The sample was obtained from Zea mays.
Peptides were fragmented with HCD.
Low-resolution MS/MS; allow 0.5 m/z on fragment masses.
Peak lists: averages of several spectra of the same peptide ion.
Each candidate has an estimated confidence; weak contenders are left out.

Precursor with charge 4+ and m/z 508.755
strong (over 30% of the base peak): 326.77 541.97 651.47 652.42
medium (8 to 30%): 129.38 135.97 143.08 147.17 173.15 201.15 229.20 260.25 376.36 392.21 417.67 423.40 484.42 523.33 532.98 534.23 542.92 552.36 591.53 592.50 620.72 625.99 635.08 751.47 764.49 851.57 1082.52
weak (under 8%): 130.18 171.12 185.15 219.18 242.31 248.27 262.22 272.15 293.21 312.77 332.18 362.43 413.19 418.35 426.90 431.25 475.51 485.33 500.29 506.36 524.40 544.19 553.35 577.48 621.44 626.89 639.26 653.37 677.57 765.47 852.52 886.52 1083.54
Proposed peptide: RDNHEVTDDVSIVEYLK, 99%
Formula: C87H138N24O32
Cleavages seen: 14 of 16
Stretches of unproven order: R1-D2, N3-H4
Ion assignments:
147.17 y1
260.25 y2
423.40 y3
552.36 y4
651.47 y5
764.49 y6
851.57 y7
272.15 b2
523.33 b4
262.22 b4++
326.77 b5++
751.47 b6
376.36 b6++
852.52 b7
484.42 b8++
1082.52 b9
541.97 b9++
591.53 b10++
635.08 b11++
242.31 y2-H2O
506.36 b4-NH3
532.98 b9-H2O++
553.35 y4 M+1
765.47 y6 M+1
1083.54 b9 M+1